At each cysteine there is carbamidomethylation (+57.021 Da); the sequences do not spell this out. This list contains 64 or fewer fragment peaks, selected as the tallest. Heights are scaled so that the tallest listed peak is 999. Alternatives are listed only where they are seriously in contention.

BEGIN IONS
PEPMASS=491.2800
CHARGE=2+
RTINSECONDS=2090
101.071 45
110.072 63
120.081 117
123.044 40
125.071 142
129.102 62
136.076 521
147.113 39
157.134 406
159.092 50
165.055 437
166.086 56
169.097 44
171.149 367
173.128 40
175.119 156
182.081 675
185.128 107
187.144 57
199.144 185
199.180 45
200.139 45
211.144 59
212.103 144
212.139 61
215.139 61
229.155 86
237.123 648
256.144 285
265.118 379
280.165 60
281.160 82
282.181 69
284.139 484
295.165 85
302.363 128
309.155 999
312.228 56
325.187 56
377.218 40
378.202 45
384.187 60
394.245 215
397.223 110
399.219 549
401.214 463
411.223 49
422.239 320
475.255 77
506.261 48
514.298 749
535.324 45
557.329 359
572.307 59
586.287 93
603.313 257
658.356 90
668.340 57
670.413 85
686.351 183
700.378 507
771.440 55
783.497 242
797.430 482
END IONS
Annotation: 175.12: y1 +R | 401.21: y3 +PE | 514.30: y4 +L | 700.38: y5 +W | 797.43: y6 +P | 399.22: y6^2 | 185.13: b2 +AL | 282.18: b3 +P | 384.19: y3-NH3 | 157.13: a2 | 397.22: int LPW | 159.09: W immonium
Proposed peptide: ALPWLPER (0.50) / AIPWLPER (0.50)
Observed mass: 980.545 Da

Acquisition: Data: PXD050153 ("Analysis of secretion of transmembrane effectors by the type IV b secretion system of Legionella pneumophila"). The analysed material came from Legionella pneumophila. Protease used: trypsin. Mass spectrometer: Q Exactive. Fragmentation method: HCD.